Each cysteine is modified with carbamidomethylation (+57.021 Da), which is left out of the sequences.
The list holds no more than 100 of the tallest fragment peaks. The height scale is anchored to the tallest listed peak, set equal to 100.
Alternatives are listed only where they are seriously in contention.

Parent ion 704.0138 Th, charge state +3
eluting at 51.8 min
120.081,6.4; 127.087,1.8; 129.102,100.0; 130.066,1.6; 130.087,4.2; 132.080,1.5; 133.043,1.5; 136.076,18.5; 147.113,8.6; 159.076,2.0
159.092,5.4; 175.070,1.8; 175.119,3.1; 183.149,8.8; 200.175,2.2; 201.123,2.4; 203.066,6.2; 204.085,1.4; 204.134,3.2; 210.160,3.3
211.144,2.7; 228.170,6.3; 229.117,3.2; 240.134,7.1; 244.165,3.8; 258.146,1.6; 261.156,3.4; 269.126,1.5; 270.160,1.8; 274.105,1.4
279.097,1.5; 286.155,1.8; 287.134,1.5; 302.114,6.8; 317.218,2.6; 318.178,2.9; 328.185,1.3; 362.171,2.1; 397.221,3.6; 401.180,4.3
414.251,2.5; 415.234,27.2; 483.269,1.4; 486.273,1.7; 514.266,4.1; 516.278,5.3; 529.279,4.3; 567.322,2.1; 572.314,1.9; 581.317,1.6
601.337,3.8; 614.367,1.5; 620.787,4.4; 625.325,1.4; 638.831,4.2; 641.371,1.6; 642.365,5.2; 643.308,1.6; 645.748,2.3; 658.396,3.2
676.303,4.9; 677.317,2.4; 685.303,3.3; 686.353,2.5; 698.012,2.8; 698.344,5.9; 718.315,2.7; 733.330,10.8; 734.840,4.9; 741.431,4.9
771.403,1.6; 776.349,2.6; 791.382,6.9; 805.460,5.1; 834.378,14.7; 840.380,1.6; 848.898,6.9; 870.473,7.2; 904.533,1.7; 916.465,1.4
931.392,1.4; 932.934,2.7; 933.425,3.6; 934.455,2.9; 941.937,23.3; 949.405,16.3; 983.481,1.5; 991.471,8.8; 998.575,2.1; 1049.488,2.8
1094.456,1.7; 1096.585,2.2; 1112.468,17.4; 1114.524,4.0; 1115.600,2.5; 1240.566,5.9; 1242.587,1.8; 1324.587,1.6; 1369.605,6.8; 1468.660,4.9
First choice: KVWDIVEKYDTGCTPGGGK
Posterior probability: 0.99
Close rivals: n/a
Mods: only the fixed ones; Elemental formula: C93H144N24O30S; Calculated mass: 2109.0201 Da; Intensity explained: 81%; Backbone bonds with an ion: 18 of 18; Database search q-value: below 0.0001; Protein: Complement C3 (LOC127354389, A0A8C4HN87); Species: Dicentrarchus labrax; Precursor neutral mass: 2109.020 Da
Annotation: y1-H2O+ (129.102) | y5+ (415.234) | y17++ (941.937) | Y immonium (136.076) | y11+ (1112.468) | y10+ (949.405) | y9+ (834.378) | y8+ (733.330) | y18++ (991.471) | y1+ (147.113) | b7+ (870.473) | internal EK-H2O (240.134) | y16++ (848.898) | y15++ (791.382) | internal WD (302.114) | y13+ (1369.605) | b2+ (228.170) | parent-NH3+++ (698.344) | y12+ (1240.566) | W immonium (159.092) | y6+ (516.278) | b5+ (642.365) | y7+ (676.303) | b6+ (741.431) | y14++ (734.840) | y14+ (1468.660) | y12++ (620.787) | b4+ (529.279) | internal VWD (401.180) | y1-NH3+ (130.087) | b10++ (638.831) | internal VWDI (514.266) | y17-NH3++ (933.425) | b3-NH3+ (397.221) | y3+ (261.156) | y13++ (685.303) | b2-H2O+ (210.160) | y2+ (204.134) | internal DI (229.117) | y4+ (318.178) | parent-H2O+++ (698.012) | y17-H2O++ (932.934) | b2-NH3+ (211.144) | b3+ (414.251) | internal DI-CO (201.123) | a2+ (200.175) | b8+ (998.575) | internal TG (159.076) | b9-H2O++ (572.314) | internal VW (286.155) | y11-H2O+ (1094.456) | b9++ (581.317) | y16-NH3++ (840.380) | internal EK (258.146) | C(cam) immonium (133.043) | internal PGGG (269.126) | internal YD (279.097) | a5+ (614.367) | internal DTG (274.105) | y10-H2O+ (931.392) | internal DIV (328.185)

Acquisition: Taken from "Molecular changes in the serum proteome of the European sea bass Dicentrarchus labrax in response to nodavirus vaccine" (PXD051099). Sample origin: Dicentrarchus labrax. Sample conditions: material: blood serum. Digest: trypsin. Acquisition was done on Orbitrap Exploris 480.